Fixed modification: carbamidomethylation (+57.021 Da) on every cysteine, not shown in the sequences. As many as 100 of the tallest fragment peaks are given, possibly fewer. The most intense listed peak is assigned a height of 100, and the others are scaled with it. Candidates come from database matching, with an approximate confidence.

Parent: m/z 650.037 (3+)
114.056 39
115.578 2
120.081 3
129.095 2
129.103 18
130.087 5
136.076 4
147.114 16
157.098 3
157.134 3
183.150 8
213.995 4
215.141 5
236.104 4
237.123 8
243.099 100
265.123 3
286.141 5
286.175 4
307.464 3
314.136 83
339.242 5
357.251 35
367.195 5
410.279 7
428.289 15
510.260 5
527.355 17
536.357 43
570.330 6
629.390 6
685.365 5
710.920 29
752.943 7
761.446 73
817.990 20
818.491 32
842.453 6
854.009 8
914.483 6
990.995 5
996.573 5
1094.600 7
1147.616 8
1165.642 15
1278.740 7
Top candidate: [+42.0106]-AEAITYADLRFVKAPLK (0.98)
Modified residues: acetylation on the N-terminus | Intensity explained: 79% | Species: Homo sapiens | Neutral mass: 1947.089 Da
Marked peaks:
114.056,b1
120.081,immonium F
129.103,y1-H2O
130.087,y1-NH3
136.076,immonium Y
147.114,y1
215.141,int. IT
243.099,b2
286.141,a3
286.175,int. AIT
314.136,b3
339.242,y3-H2O
357.251,y3
410.279,y4-H2O
428.289,y4
510.260,b5-H2O
536.357,y9²⁺
629.390,y11²⁺
710.920,y12²⁺
761.446,y13²⁺
817.990,y14²⁺
818.491,y14²⁺ isotope

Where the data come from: Organism(s): Homo sapiens. For digestion, trypsin was used. Fragmentation method: HCD.